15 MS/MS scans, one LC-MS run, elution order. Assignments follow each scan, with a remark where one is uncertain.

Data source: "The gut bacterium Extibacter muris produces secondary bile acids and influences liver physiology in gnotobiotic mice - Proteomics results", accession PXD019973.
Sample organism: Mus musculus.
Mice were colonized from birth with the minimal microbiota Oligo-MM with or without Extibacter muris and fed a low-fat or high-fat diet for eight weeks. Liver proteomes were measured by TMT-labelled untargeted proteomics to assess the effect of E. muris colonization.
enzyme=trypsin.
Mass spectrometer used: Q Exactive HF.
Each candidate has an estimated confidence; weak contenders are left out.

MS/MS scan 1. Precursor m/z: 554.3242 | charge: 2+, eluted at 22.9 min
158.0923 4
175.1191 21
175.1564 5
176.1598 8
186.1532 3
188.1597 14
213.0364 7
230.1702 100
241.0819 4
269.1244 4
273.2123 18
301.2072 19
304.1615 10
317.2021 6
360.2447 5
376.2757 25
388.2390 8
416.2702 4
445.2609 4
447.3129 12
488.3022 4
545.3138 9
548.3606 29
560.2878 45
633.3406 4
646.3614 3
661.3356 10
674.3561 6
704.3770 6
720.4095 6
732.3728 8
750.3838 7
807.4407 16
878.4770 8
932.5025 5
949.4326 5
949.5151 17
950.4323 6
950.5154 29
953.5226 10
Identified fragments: 376.2757 is y1, 447.3129 is y2, 548.3606 is y3, 720.4095 is y5, 807.4407 is y6, 301.2072 is b1, 388.2390 is b2, 445.2609 is b3, 560.2878 is b4, 661.3356 is b5, 732.3728 is b6, 646.3614 is y4-NH3, 273.2123 is a1, 360.2447 is a2, 633.3406 is a5, 704.3770 is a6, 545.3138 is p-H2O++, 230.1702 is intact tag
Ranked matches:
1. (tmt)-ASGDTAK(tmt) (99%)
Chemical formula: C41[13C]8H84N10[15N]2O16
Explained intensity: 64%
Bond coverage: 6 of 6

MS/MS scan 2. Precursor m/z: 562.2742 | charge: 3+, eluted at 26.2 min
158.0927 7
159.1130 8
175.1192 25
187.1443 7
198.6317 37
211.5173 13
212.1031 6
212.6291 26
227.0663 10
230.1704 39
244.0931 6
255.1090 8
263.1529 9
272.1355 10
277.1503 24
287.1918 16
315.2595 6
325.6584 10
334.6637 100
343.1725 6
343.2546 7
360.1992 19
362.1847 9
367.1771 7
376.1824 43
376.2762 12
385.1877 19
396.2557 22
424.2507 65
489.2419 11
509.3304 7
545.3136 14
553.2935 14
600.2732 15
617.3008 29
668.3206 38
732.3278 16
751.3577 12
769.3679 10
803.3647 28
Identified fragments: 175.1192 is y1, 360.1992 is y3, 489.2419 is y4, 617.3008 is y5, 732.3278 is y6, 803.3647 is y7, 287.1918 is b1, 424.2507 is b2, 212.6291 is b2++, 553.2935 is b3, 277.1503 is b3++, 668.3206 is b4, 334.6637 is b4++, 769.3679 is b5, 385.1877 is b5++, 158.0927 is y1-NH3, 272.1355 is y2-NH3, 343.1725 is y3-NH3, 600.2732 is y5-NH3, 325.6584 is b4-H2O++, 751.3577 is b5-H2O, 376.1824 is b5-H2O++, 396.2557 is a2, 244.0931 is DQ internal, 230.1704 is intact tag
Ranked matches:
1. (tmt)-GHEDTIADQEANR (99%)
Chemical formula: C65[13C]4H110N21[15N]O27
Explained intensity: 79%
Bond coverage: 11 of 12

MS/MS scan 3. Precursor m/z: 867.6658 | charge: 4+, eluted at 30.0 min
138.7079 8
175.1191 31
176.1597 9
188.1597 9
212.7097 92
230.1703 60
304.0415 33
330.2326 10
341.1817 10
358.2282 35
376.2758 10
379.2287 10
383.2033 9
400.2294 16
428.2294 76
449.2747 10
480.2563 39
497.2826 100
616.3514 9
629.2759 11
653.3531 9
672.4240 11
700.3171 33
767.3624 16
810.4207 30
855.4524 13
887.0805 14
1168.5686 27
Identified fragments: 175.1191 is y1, 400.2294 is y3, 497.2826 is y4, 810.4207 is y7, 1168.5686 is y10, 358.2282 is b1, 855.4524 is b5, 428.2294 is b5++, 700.3171 is b10++, 767.3624 is b16+++, 383.2033 is y3-NH3, 480.2563 is y4-NH3, 330.2326 is a1, 230.1703 is intact tag
Ranked matches:
1. (tmt)-QPREDGNEEDK(tmt)ENQGDETQGQQPPQR (90%)
Chemical formula: C134[13C]8H225N43[15N]2O56
Explained intensity: 67%
Bond coverage: 8 of 25

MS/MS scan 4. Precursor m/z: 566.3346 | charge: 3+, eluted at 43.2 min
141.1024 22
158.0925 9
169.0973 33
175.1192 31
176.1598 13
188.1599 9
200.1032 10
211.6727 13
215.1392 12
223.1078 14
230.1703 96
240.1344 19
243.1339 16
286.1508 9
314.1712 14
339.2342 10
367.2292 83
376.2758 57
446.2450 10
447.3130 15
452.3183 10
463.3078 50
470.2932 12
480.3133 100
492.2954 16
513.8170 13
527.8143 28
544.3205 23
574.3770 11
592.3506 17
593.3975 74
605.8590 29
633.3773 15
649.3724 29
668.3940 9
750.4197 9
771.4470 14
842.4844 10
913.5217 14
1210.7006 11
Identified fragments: 175.1192 is y1, 544.3205 is y5, 771.4470 is y8, 842.4844 is y9, 913.5217 is y10, 492.2954 is b8++, 527.8143 is b9++, 1210.7006 is b11, 605.8590 is b11++, 158.0925 is y1-NH3, 286.1508 is y2-NH3, 470.2932 is b2-NH3, 668.3940 is b4-NH3, 200.1032 is AAG internal, 230.1703 is intact tag
Ranked matches:
1. (tmt)-TRPTVAAGAVGLAQR (90%)
Chemical formula: C70[13C]4H130N23[15N]O21
Explained intensity: 32%
Bond coverage: 8 of 14

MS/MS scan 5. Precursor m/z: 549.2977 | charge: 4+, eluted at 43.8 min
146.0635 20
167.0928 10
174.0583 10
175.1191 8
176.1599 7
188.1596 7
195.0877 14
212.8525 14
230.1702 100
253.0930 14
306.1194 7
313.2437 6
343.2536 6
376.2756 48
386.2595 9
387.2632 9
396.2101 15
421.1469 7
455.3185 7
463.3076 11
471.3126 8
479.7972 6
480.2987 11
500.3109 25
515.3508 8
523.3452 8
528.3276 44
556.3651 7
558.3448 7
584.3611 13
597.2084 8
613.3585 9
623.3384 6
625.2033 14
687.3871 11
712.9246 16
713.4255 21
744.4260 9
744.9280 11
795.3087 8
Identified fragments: 376.2756 is y1, 387.2632 is y4++, 500.3109 is y6++, 528.3276 is y9+++, 174.0583 is b1, 515.3508 is y2-NH3, 146.0635 is a1, 584.3611 is PK(tmt)E internal, 230.1702 is intact tag
Ranked matches:
1. (ac)-MEGHDPK(tmt)EPEQLRK(tmt) (90%)
Chemical formula: C89[13C]8H158N24[15N]2O29S
Explained intensity: 48%
Bond coverage: 5 of 13

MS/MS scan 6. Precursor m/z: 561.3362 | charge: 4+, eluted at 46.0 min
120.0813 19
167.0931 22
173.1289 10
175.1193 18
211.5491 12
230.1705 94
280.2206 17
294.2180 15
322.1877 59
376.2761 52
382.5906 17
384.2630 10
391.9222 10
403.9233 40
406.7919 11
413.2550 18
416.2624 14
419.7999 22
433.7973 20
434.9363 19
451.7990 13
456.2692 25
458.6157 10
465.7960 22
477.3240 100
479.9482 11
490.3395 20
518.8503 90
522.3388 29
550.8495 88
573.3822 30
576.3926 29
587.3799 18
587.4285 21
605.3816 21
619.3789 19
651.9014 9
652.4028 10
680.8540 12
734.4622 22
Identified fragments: 376.2761 is y1, 477.3240 is y2, 576.3926 is y3, 734.4622 is y5, 587.4285 is b1, 294.2180 is b1++, 416.2624 is b3++, 465.7960 is b4++, 522.3388 is b5++, 550.8495 is b6++, 619.3789 is b7++, 413.2550 is b7+++, 456.2692 is b8+++, 479.9482 is b9+++, 230.1705 is intact tag
Ranked matches:
1. (tmt)-K(tmt)PM(ox)VLGHEAAGTVTK(tmt) (99%)
Chemical formula: C91[13C]12H175N22[15N]3O27S
Explained intensity: 51%
Bond coverage: 12 of 14

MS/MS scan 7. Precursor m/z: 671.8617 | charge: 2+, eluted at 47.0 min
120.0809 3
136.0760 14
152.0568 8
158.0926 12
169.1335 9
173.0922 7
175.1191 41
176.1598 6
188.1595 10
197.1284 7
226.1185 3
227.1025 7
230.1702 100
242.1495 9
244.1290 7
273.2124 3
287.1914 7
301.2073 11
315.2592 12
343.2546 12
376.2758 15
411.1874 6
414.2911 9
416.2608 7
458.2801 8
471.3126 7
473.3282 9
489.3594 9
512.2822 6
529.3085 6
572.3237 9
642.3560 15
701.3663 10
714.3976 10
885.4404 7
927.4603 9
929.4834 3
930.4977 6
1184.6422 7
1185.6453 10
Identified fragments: 175.1191 is y1, 416.2608 is y3, 642.3560 is y5, 885.4404 is y7, 343.2546 is b1, 458.2801 is b2, 572.3237 is b3, 701.3663 is b4, 927.4603 is b6, 158.0926 is y1-NH3, 315.2592 is a1, 230.1702 is intact tag
Ranked matches:
1. (tmt)-LDNEPEIQR (99%)
Chemical formula: C54[13C]4H96N15[15N]O20
Explained intensity: 53%
Bond coverage: 6 of 8

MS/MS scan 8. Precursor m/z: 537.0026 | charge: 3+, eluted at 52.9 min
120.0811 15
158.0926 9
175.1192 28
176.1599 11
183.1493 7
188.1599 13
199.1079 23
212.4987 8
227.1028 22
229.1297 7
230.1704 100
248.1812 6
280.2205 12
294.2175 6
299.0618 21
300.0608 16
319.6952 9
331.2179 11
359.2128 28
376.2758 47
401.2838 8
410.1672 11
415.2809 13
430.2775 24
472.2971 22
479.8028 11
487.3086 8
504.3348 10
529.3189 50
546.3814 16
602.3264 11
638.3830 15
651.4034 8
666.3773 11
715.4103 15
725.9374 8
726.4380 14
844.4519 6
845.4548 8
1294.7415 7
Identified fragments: 376.2758 is y1, 504.3348 is y2, 651.4034 is y3, 294.2175 is b1++, 415.2809 is b3++, 479.8028 is b4++, 487.3086 is y2-NH3, 120.0811 is imm F, 230.1704 is intact tag
Ranked matches:
1. (tmt)-K(tmt)LEEFQK(tmt) (70%)
2. (tmt)-ELK(tmt)EFQK(tmt) (30%)
The fragments do not clearly separate these candidates.

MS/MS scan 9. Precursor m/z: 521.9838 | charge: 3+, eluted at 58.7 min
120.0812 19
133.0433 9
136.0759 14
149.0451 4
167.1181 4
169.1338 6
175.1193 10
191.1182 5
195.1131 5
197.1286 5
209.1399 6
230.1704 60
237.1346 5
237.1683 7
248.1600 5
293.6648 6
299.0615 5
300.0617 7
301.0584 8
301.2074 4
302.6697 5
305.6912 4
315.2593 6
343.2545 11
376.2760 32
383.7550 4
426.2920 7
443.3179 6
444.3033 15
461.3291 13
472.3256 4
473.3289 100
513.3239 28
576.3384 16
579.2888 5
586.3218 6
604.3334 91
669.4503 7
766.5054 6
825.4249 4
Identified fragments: 376.2760 is y1, 473.3289 is y2, 237.1683 is y2++, 669.4503 is y4, 766.5054 is y5, 383.7550 is y5++, 343.2545 is b1, 444.3033 is b2, 604.3334 is b3, 426.2920 is b2-H2O, 586.3218 is b3-H2O, 315.2593 is a1, 576.3384 is a3, 167.1181 is PP-CO internal, 169.1338 is PV-CO internal, 195.1131 is PP internal, 197.1286 is PV internal, 133.0433 is imm C(cam), 230.1704 is intact tag
Ranked matches:
1. (tmt)-ITC(cam)PPPPVPK(tmt) (99%)
Chemical formula: C67[13C]8H124N14[15N]2O17S
Explained intensity: 71%
Bond coverage: 7 of 9

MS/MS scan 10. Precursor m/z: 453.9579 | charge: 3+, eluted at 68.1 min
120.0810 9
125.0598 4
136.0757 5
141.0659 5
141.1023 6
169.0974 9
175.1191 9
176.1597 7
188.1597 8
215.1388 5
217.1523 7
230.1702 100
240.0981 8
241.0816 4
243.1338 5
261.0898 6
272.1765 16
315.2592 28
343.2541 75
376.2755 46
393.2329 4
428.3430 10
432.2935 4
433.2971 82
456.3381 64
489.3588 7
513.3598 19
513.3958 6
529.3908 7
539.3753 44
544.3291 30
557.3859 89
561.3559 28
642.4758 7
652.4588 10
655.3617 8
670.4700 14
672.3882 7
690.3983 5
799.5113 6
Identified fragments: 376.2755 is y1, 433.2971 is y2, 217.1523 is y2++, 561.3559 is y3, 690.3983 is y4, 343.2541 is b1, 456.3381 is b2, 557.3859 is b3, 670.4700 is b4, 799.5113 is b5, 544.3291 is y3-NH3, 672.3882 is y4-H2O, 539.3753 is b3-H2O, 652.4588 is b4-H2O, 315.2592 is a1, 428.3430 is a2, 529.3908 is a3, 642.4758 is a4, 215.1388 is IT internal, 243.1338 is LE internal, 230.1702 is intact tag
Ranked matches:
1. (tmt)-LITLEQGK(tmt) (99%)
Chemical formula: C56[13C]8H112N12[15N]2O17
Explained intensity: 82%
Bond coverage: 7 of 7

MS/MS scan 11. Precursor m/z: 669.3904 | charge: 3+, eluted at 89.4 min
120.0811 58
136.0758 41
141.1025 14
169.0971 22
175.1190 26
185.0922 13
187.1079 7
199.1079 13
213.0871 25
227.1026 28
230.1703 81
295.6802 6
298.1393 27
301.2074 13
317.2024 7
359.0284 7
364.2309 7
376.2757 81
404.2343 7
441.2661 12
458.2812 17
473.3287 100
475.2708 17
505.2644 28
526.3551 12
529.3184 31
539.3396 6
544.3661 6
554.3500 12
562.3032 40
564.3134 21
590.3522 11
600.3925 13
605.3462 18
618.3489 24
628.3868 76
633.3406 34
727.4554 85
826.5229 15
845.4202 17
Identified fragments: 376.2757 is y1, 473.3287 is y2, 544.3661 is y3, 458.2812 is b2, 529.3184 is b3, 628.3868 is b4, 727.4554 is b5, 826.5229 is b6, 526.3551 is y3-H2O, 600.3925 is a4, 141.1025 is AP-CO internal, 169.0971 is AP internal, 187.1079 is VS internal, 136.0758 is imm Y, 230.1703 is intact tag
Ranked matches:
1. (tmt)-LDAVVVSTDYGLAPK(tmt) (99%)
Chemical formula: C86[13C]8H154N18[15N]2O27
Explained intensity: 56%
Bond coverage: 8 of 14

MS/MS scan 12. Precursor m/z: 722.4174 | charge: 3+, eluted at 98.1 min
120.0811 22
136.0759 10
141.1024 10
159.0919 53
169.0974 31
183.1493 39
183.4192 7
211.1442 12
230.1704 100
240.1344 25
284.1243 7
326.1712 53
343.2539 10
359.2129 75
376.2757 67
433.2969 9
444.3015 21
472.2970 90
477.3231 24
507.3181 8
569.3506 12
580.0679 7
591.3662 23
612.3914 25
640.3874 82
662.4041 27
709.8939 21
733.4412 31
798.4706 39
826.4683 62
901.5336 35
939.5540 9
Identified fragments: 376.2757 is y1, 477.3231 is y2, 591.3662 is y3, 662.4041 is y4, 733.4412 is y5, 901.5336 is y7, 359.2129 is b1, 472.2970 is b2, 569.3506 is b3, 640.3874 is b4, 826.4683 is b5, 939.5540 is b6, 444.3015 is a2, 612.3914 is a4, 798.4706 is a5, 141.1024 is PA-CO internal, 169.0974 is PA internal, 183.1493 is IP-CO internal, 211.1442 is IP internal, 240.1344 is PAA internal, 284.1243 is DPA internal, 326.1712 is PLD internal, 159.0919 is imm W, 230.1704 is intact tag
Ranked matches:
1. (tmt)-EIPAWIPLDPAAANTK(tmt) (99%)
Chemical formula: C95[13C]8H163N21[15N]2O27
Explained intensity: 91%
Bond coverage: 12 of 15

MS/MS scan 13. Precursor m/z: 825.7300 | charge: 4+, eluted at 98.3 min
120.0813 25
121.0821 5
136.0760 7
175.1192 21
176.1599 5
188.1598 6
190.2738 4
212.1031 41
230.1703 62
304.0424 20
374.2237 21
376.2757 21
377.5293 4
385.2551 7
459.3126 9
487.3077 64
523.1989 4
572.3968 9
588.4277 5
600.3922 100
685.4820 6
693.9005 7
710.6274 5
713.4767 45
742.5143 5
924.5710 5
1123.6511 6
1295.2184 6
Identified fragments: 175.1192 is y1, 385.2551 is y3, 742.5143 is y4, 693.9005 is y9++, 374.2237 is b2, 487.3077 is b3, 600.3922 is b4, 713.4767 is b5, 924.5710 is b7, 459.3126 is a3, 572.3968 is a4, 685.4820 is a5, 212.1031 is PN internal, 230.1703 is intact tag
Ranked matches:
1. (tmt)-GSILIPNMSSVLK(tmt)DETVWEK(tmt)PLR (90%)
Chemical formula: C141[13C]12H254N33[15N]3O41S
Explained intensity: 77%
Bond coverage: 9 of 22

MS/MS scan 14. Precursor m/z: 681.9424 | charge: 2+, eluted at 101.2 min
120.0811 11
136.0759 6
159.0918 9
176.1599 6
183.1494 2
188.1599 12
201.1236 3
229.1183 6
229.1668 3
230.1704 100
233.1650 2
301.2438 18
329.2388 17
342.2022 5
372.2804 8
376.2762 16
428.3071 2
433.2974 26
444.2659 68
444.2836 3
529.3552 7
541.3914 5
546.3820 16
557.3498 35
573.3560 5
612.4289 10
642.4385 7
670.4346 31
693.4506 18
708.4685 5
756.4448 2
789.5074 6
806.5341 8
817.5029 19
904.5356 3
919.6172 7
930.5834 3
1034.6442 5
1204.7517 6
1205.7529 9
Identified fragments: 376.2762 is y1, 433.2974 is y2, 546.3820 is y3, 693.4506 is y4, 806.5341 is y5, 919.6172 is y6, 1034.6442 is y7, 329.2388 is b1, 444.2659 is b2, 557.3498 is b3, 670.4346 is b4, 817.5029 is b5, 930.5834 is b6, 789.5074 is y5-NH3, 301.2438 is a1, 529.3552 is a3, 642.4385 is a4, 201.1236 is DL-CO internal, 229.1183 is DL internal, 342.2022 is DLL internal, 120.0811 is imm F, 230.1704 is intact tag
Ranked matches:
1. (tmt)-VDLLFLGK(tmt) (99%)
Chemical formula: C60[13C]8H113N11[15N]2O15
Explained intensity: 82%
Bond coverage: 7 of 7

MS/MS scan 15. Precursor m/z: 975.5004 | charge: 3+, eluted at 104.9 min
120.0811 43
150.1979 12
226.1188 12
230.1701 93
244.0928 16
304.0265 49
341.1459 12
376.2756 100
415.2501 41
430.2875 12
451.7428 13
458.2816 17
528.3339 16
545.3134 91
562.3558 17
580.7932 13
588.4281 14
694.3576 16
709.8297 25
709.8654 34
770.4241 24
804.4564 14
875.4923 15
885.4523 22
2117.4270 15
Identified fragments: 376.2756 is y1, 562.3558 is y2, 804.4564 is y4, 875.4923 is y5, 458.2816 is b2, 545.3134 is b3, 770.4241 is b5, 885.4523 is b6, 430.2875 is a2, 226.1188 is PQ internal, 244.0928 is QD internal, 341.1459 is PQD internal, 120.0811 is imm F, 230.1701 is intact tag
Ranked matches:
1. (tmt)-DLSPQDQFNLIEFSGEANQWK(tmt) (90%)
Chemical formula: C126[13C]8H200N30[15N]2O41
Explained intensity: 66%
Bond coverage: 8 of 20